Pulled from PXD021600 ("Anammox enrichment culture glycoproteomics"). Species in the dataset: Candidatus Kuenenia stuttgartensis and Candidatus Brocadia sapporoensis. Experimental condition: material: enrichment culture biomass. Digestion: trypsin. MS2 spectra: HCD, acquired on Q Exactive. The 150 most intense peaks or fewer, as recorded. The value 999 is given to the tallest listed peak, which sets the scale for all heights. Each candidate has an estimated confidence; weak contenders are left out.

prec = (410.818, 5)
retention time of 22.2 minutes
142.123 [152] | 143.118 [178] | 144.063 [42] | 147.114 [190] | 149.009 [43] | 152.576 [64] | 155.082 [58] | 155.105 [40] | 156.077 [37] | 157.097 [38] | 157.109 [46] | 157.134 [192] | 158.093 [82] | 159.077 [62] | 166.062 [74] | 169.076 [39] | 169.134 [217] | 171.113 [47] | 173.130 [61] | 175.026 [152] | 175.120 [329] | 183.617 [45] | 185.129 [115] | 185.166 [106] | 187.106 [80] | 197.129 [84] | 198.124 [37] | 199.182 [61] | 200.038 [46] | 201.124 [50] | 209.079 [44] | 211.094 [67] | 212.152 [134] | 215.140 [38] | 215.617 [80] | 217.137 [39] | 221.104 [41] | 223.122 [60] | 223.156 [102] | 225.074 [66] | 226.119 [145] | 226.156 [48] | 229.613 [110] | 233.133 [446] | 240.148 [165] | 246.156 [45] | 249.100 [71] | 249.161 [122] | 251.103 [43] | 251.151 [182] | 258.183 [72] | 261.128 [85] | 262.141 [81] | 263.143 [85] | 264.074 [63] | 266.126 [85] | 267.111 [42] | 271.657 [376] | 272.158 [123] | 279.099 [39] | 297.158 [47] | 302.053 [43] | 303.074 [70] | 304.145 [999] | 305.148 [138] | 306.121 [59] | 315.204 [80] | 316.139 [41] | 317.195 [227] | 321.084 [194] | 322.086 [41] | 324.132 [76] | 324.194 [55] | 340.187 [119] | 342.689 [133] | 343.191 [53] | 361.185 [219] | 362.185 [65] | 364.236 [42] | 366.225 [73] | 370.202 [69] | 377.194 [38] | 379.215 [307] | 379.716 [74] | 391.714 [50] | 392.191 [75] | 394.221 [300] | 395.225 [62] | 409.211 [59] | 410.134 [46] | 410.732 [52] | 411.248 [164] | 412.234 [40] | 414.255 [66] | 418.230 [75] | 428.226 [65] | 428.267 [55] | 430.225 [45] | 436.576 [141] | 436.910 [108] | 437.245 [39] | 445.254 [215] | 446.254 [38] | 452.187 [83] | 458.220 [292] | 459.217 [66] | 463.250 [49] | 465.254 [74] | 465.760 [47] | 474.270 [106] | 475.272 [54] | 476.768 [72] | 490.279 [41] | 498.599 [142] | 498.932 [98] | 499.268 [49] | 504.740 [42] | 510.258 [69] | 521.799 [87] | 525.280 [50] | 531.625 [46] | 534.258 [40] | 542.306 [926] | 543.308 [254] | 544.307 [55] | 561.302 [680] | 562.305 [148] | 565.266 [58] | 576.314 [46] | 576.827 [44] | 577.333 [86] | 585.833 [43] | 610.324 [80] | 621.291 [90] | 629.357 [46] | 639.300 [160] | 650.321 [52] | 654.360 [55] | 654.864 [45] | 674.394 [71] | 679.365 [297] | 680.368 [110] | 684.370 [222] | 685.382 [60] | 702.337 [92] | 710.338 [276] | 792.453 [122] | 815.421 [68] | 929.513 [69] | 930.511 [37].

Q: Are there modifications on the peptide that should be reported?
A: Yes, it is modified: oxidation on M2.

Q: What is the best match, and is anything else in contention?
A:
#1 RM[Oxidation]PGVGEHQIHIHPQAAR, near certain, 99%

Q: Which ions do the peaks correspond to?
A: 175.12 (y1); 246.16 (y2); 317.20 (y3); 445.25 (y4); 542.31 (y5); 271.66 (y5^2); 679.37 (y6); 340.19 (y6^2); 792.45 (y7); 929.51 (y8); 465.25 (y8^2); 521.80 (y9^2); 585.83 (y10^2); 654.36 (y11^2); 436.58 (y11^3); 498.60 (y13^3); 531.63 (y14^3); 304.15 (b2); 152.58 (b2^2); 458.22 (b4); 229.61 (b4^2); 504.74 (b9^2); 157.11 (y1-18); 158.09 (y1-17); 428.23 (y4-17); 525.28 (y5-17); 263.14 (y5-17^2); 240.15 (b2-64); 144.06 (b2-17^2); 394.22 (b4-64); 430.23 (a4); 297.16 (internal PQA); 306.12 (internal GEH-18); 324.13 (internal GEH); 364.24 (internal IHI); 452.19 (internal GEHQ); 272.16 (y5^2 M+1); 305.15 (b2 M+1); 395.23 (b4-64 M+1); 436.91 (y11^3 M+1); 437.25 (y11^3 M+2); 446.25 (y4 M+1); 498.93 (y13^3 M+1); 499.27 (y13^3 M+2); 543.31 (y5 M+1); 544.31 (y5 M+2); 654.86 (y11^2 M+1); 680.37 (y6 M+1); 930.51 (y8 M+1)

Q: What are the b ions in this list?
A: b2, b4 and b9.